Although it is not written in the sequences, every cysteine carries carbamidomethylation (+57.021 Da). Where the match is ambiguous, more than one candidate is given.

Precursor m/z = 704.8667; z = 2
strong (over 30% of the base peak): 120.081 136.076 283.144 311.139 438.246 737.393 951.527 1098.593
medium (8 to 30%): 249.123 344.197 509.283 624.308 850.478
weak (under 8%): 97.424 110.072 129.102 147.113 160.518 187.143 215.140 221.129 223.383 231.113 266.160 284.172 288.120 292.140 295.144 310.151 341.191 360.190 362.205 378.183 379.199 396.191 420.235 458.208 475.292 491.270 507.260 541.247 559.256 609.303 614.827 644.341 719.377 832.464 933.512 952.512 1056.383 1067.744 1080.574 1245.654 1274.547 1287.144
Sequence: YFFTLIDAPGHK
Confidence: 0.99
Modifications: none
Chemical formula: C69H97N15O17
Monoisotopic mass: 1407.7187 Da
Share of listed intensity explained: 95%
Bond coverage: 11 of 11
Taxon: Nitrososphaera viennensis
Explained peaks:
m/z 147.11: y1+ +K
m/z 284.17: y2+ +H
m/z 341.19: y3+ +G
m/z 438.25: y4+ +P
m/z 509.28: y5+ +A
m/z 624.31: y6+ +D
m/z 737.39: y7+ +I
m/z 850.48: y8+ +L
m/z 951.53: y9+ +T
m/z 1098.59: y10+ +F
m/z 1245.65: y11+ +F
m/z 311.14: b2+ +YF
m/z 458.21: b3+ +F
m/z 559.26: b4+ +T
m/z 129.10: y1-H2O+
m/z 266.16: y2-H2O+
m/z 420.24: y4-H2O+
m/z 719.38: y7-H2O+
m/z 832.46: y8-H2O+
m/z 933.51: y9-H2O+
m/z 1080.57: y10-H2O+
m/z 614.83: y11-NH3++
m/z 541.25: b4-H2O+
m/z 283.14: a2+
m/z 187.14: int. TL-CO
m/z 215.14: int. TL
m/z 221.13: int. FT-CO
m/z 231.11: int. FT-H2O
m/z 249.12: int. FT
m/z 292.14: int. PGH
m/z 295.14: int. FF
m/z 344.20: int. FTL-H2O
m/z 362.21: int. FTL
m/z 378.18: int. FFT-H2O
m/z 396.19: int. FFT
m/z 475.29: int. FTLI
m/z 110.07: imm(H)
m/z 120.08: imm(F)
m/z 136.08: imm(Y)

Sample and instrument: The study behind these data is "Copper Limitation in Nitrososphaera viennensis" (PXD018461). Organism: Nitrososphaera viennensis EN76. The study examines how the soil ammonia-oxidizing archaeon Nitrososphaera viennensis responds to copper limitation induced by the chelator TETA. Transcriptomics compared copper-limited and copper-replete cultures. Proteomics covered only two copper-limited cultures harvested on day 13, with no control proteomes. Experimental condition: strain: EN76; material: cells; treatment: copper limitation (TETA chelator); time: 13 days; extract: TRIzol protein extract. Peptides were produced with trypsin as the protease. The instrument was Q Exactive Plus. Multiply charged fragments may be listed at their singly charged m/z, since the data were charge-deconvoluted.